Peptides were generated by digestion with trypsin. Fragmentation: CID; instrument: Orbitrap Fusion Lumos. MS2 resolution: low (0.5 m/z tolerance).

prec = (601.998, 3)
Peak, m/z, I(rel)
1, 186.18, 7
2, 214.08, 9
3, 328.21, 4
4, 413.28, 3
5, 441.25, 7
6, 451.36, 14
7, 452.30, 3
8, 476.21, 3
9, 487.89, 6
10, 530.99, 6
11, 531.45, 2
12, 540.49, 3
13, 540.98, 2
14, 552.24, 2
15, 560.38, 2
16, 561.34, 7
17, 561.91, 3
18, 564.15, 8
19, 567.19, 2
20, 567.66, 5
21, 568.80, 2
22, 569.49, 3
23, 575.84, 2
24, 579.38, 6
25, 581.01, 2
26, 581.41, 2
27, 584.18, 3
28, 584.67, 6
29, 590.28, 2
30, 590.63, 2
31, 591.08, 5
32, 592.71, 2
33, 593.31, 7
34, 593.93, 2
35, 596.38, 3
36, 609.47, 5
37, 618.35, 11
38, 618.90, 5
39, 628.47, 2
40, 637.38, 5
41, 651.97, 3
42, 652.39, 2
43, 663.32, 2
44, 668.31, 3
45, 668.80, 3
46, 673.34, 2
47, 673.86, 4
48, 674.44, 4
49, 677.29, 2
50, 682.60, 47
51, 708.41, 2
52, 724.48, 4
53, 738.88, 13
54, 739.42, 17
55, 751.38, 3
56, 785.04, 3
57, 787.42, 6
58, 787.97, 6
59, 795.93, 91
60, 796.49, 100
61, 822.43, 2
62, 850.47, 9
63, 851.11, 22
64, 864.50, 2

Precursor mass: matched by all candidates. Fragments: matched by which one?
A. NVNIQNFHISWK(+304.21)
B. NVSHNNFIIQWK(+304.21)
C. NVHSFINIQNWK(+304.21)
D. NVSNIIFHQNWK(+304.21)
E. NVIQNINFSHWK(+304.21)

Option: A; peptide: NVNIQNFHISWK(+304.21). How many b and y ions match? 16 for A, 8 for B, 7 for C, 8 for D and 12 for E.

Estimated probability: 0.99
Peak assignments: b2 (214.08), b3 (328.21), b4 (441.25), y1 (451.36), y1 isotope (452.30), y6++ (561.34), y7++ (618.35), y2 (637.38), y8++ (682.60), y3 (724.48), y9++ (738.88), y10++ (795.93)